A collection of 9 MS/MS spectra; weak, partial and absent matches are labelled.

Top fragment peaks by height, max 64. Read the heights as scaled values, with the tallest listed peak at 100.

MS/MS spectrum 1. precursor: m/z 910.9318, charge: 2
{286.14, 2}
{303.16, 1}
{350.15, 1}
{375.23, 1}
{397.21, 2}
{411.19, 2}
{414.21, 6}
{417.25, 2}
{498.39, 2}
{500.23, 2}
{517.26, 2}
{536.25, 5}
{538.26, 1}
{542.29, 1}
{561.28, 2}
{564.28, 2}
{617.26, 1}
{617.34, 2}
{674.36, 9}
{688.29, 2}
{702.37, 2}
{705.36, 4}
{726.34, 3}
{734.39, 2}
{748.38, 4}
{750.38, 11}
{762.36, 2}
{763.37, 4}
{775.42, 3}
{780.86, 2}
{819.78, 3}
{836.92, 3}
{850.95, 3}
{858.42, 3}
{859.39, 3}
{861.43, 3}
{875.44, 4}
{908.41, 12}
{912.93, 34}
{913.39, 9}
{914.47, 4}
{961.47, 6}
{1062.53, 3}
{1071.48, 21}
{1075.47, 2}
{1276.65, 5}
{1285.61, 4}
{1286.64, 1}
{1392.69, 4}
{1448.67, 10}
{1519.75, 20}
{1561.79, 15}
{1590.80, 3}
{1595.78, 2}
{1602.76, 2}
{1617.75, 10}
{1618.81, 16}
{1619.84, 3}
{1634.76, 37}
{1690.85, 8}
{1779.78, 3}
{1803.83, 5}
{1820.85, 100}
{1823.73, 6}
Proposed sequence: SVWYK[hydroxyisobutyryl]YC[Carbamidomethyl]DNATSLK
Conf.: low
Alternative assignments: none in contention
Observed mass: 1819.849 Da
Peak assignments: 748.38 y7, 908.41 y8, 1071.48 y9, 1285.61 y10, 1448.67 y11, 1634.76 y12, 536.25 b4, 750.38 b5, 1617.75 y12-NH3, 858.42 y13-H2O++, 1820.85 prec, 564.28 internal-WYK[hydroxyisobutyryl]

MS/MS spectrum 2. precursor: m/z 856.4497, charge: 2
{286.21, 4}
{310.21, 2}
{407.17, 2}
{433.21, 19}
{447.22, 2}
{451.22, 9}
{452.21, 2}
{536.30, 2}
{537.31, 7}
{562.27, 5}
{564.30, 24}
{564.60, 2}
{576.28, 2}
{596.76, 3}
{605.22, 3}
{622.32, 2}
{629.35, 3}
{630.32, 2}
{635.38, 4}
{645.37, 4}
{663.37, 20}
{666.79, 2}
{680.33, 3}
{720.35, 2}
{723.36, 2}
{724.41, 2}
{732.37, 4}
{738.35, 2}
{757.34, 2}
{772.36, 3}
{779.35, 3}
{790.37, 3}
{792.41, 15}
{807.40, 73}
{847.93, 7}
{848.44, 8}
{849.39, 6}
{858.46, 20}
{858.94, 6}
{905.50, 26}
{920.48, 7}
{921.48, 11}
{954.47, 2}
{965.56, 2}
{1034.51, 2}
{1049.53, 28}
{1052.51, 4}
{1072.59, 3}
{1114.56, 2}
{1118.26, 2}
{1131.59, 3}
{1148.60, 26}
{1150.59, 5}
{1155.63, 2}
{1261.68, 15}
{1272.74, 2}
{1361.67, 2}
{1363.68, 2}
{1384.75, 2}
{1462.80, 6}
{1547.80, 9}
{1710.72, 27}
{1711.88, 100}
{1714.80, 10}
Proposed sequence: YSK[Lactyl]IVEIPFNSTNK
Conf.: low
Alternative assignments: none in contention
Observed mass: 1710.885 Da
Peak assignments: 807.40 y7, 920.48 y8, 1049.53 y9, 1148.60 y10, 1261.68 y11, 451.22 b3, 564.30 b4, 663.37 b5, 792.41 b6, 905.50 b7, 790.37 y7-NH3, 433.21 b3-H2O, 645.37 b5-H2O, 536.30 a4, 635.38 a5, 847.93 prec-NH3++, 1711.88 prec

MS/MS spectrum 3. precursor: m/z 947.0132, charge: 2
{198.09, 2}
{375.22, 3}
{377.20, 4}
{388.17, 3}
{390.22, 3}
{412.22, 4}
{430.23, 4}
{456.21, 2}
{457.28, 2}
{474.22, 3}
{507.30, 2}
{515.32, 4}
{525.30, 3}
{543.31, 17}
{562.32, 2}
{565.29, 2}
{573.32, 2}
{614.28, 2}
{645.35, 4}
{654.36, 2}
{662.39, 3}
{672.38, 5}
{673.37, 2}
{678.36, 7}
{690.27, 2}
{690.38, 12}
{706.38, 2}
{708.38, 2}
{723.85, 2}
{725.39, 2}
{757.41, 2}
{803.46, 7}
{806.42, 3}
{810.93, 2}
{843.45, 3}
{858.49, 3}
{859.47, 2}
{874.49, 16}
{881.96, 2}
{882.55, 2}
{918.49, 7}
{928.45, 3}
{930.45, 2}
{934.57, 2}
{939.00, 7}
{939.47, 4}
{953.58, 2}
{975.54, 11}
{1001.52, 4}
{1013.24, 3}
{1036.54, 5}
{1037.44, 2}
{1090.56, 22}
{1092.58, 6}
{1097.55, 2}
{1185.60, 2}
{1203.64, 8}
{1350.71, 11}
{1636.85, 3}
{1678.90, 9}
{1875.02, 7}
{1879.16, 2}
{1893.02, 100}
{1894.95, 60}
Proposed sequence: TLSQLFIDTPVSK[hydroxyisobutyryl]TEK
Conf.: fairly high
Alternative assignments: none in contention
Mass error: -1.3 ppm; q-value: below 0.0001; Organism: Mus musculus; Observed mass: 1892.012 Da
Peak assignments: 377.20 y3, 678.36 y5, 874.49 y7, 975.54 y8, 1090.56 y9, 1203.64 y10, 1350.71 y11, 1678.90 y14, 430.23 b4, 543.31 b5, 690.38 b6, 803.46 b7, 918.49 b8, 573.32 y4-H2O, 412.22 b4-H2O, 525.30 b5-H2O, 1001.52 b9-H2O, 515.32 a5, 662.39 a6, 1893.02 prec

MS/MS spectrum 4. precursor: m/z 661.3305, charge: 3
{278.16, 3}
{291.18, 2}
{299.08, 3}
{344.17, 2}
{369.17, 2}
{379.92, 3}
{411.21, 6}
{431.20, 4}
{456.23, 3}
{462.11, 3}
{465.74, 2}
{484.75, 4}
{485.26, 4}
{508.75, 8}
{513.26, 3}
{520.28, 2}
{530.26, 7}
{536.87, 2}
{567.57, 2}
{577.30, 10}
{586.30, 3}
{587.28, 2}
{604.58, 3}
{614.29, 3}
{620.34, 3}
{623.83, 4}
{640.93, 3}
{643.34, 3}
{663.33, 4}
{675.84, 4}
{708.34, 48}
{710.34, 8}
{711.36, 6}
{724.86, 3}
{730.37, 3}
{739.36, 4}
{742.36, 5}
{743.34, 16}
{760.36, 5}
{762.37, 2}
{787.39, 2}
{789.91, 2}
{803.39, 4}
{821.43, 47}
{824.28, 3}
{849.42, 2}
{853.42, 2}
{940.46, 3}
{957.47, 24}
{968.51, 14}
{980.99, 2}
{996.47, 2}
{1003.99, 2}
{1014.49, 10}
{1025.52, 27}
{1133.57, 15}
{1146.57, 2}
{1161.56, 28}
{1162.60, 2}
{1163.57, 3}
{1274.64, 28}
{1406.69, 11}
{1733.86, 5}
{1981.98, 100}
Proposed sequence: IHTDFEK[hydroxyisobutyryl]GFIMAEVMK
Conf.: fairly high
Alternative assignments: none in contention
Mass error: +0.4 ppm; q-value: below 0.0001; Organism: Mus musculus; Observed mass: 1980.970 Da
Peak assignments: 278.16 y2, 577.30 y5, 708.34 y6, 821.43 y7, 411.21 y7++, 968.51 y8, 484.75 y8++, 1025.52 y9, 513.26 y9++, 614.29 b5, 743.34 b6, 957.47 b7, 1014.49 b8, 1161.56 b9, 1274.64 b10, 803.39 b13++, 675.84 y11-H2O++, 996.47 b8-H2O, 586.30 a5, 1133.57 a9, 1981.98 prec, 431.20 internal-MAEV, 485.26 y8++ 13C

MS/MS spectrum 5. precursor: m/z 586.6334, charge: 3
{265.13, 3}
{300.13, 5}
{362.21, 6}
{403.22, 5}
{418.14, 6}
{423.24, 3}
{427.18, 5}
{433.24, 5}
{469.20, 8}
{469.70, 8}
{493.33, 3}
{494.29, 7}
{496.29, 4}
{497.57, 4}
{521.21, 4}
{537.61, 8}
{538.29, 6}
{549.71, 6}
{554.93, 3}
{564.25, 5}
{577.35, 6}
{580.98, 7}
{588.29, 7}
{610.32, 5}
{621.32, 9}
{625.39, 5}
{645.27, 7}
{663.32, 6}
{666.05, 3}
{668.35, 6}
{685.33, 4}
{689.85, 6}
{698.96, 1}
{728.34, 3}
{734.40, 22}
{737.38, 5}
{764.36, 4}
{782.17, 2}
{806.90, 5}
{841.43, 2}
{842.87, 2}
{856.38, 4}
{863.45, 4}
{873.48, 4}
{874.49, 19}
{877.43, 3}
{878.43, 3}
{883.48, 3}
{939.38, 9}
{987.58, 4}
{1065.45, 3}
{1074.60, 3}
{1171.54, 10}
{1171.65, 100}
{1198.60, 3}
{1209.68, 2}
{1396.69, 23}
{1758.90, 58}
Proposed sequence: FK[hydroxyisobutyryl]AESDLFLAEHHK
Conf.: low
Alternative assignments: none in contention
Observed mass: 1756.878 Da
Peak assignments: 621.32 y5, 734.40 y6, 663.32 y11++, 1396.69 y12, 537.61 y13+++, 362.21 b2, 433.24 b3, 764.36 b6, 877.43 b7, 403.22 y3-H2O, 863.45 y7-H2O, 689.85 y12-H2O++, 878.43 b7 13C

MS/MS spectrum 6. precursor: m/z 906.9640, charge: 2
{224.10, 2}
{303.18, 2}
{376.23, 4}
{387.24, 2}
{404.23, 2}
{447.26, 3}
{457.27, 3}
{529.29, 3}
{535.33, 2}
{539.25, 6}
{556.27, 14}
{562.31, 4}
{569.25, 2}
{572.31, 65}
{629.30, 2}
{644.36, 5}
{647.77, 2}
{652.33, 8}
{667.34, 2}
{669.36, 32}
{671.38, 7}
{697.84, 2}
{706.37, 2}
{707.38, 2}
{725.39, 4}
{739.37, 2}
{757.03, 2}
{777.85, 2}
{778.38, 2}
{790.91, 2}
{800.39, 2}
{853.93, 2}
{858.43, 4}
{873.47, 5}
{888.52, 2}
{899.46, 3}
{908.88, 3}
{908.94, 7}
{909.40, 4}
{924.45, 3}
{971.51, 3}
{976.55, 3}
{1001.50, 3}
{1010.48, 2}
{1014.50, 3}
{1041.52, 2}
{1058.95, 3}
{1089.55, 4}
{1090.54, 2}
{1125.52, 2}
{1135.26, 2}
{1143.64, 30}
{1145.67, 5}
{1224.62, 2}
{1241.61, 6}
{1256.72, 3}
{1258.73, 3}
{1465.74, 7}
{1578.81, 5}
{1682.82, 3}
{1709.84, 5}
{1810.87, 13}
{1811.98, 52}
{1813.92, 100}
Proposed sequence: SFLK[hydroxyisobutyryl]YSENSVPATQR
Conf.: fairly high
Alternative assignments: none in contention
Mass error: +4.4 ppm; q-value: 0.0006; Organism: Mus musculus; Observed mass: 1811.913 Da
Peak assignments: 303.18 y2, 404.23 y3, 572.31 y5, 671.38 y6, 1001.50 y9, 1465.74 y12, 1578.81 y13, 725.39 b5, 1241.61 b10, 707.38 b5-H2O, 924.45 b7-NH3, 1125.52 b9-NH3

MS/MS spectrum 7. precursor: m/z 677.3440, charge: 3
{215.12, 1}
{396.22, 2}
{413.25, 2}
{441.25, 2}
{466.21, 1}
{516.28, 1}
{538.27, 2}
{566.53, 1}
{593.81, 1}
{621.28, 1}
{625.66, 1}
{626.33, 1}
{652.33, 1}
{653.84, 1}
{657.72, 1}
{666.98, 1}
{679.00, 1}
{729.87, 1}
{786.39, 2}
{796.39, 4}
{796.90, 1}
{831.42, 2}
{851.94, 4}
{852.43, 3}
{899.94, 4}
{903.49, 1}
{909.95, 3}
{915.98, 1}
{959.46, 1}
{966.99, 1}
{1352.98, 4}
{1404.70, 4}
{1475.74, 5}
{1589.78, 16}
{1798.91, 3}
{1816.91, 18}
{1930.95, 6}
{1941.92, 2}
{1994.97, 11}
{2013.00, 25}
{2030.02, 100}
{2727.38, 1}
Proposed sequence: VNNLNATEEK[hydroxyisobutyryl]YHEALAK
Conf.: fairly high
Alternative assignments: none in contention
Mass error: -0.7 ppm; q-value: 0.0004; Organism: Mus musculus; Observed mass: 2029.010 Da
Peak assignments: 652.33 y10++, 1404.70 y11, 1475.74 y12, 1589.78 y13, 851.94 y14++, 1816.91 y15, 1930.95 y16, 441.25 b4, 626.33 b6, 729.87 y12-NH3++, 786.39 y13-H2O++, 1798.91 y15-H2O, 538.27 b5-NH3, 413.25 a4, 2030.02 prec

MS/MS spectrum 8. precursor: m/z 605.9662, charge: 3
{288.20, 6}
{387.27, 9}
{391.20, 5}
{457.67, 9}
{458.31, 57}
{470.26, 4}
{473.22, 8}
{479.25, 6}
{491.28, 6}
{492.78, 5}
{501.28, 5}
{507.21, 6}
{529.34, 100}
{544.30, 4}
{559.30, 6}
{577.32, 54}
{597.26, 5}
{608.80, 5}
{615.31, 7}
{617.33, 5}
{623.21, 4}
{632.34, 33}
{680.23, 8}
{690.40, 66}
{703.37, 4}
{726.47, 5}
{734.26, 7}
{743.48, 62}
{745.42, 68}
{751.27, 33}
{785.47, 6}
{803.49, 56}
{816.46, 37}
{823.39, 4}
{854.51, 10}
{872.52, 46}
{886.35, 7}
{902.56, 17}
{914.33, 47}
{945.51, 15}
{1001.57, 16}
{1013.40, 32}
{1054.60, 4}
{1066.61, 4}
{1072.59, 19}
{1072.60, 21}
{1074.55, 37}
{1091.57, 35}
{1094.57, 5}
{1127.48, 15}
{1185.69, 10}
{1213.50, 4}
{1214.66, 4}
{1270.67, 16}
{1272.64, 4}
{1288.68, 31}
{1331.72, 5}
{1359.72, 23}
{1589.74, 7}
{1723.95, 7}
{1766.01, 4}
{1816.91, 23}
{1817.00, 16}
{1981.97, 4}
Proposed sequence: C[Carbamidomethyl]EFQDAYVLLSEK[hydroxyisobutyryl]K
Conf.: very low
Alternative assignments: none in contention
Observed mass: 1814.877 Da
Peak assignments: 577.32 y4, 690.40 y5, 803.49 y6, 902.56 y7, 680.23 b5, 751.27 b6, 914.33 b7, 1013.40 b8, 559.30 y4-H2O, 785.47 y6-H2O, 544.30 internal-LSEK[hydroxyisobutyryl]

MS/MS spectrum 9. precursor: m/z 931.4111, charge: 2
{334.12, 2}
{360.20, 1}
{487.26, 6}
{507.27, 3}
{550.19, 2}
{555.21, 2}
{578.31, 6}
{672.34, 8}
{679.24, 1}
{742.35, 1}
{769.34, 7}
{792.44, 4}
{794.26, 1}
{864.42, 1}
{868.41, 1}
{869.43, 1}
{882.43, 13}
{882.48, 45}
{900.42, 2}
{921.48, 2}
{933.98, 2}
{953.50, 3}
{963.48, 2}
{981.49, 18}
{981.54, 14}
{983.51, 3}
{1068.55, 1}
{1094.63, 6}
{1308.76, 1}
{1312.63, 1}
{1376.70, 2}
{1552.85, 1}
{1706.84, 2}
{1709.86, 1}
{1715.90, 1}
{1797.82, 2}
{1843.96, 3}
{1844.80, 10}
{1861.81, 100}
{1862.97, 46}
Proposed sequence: WM[Oxidation]SEEDFEK[hydroxyisobutyryl]AFNAR
Conf.: low
Alternative assignments: none in contention
Observed mass: 1860.808 Da
Peak assignments: 360.20 y3, 507.27 y4, 578.31 y5, 792.44 y6, 921.48 y7, 1068.55 y8, 1312.63 y10, 334.12 b2, 550.19 b4, 679.24 b5, 794.26 b6, 1861.81 prec

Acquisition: Sample source (organism): Mus musculus. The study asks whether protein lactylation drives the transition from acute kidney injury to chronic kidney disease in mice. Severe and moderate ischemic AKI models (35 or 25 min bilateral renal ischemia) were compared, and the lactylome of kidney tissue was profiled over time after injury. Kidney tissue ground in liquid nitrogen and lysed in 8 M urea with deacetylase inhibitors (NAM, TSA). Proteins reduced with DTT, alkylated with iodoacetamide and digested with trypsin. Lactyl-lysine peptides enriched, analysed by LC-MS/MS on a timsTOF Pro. The peptides come from proteins digested with trypsin. Acquisition was done on timsTOF Pro. Fragment peaks have been charge-reduced to 1+ wherever their charge could be determined.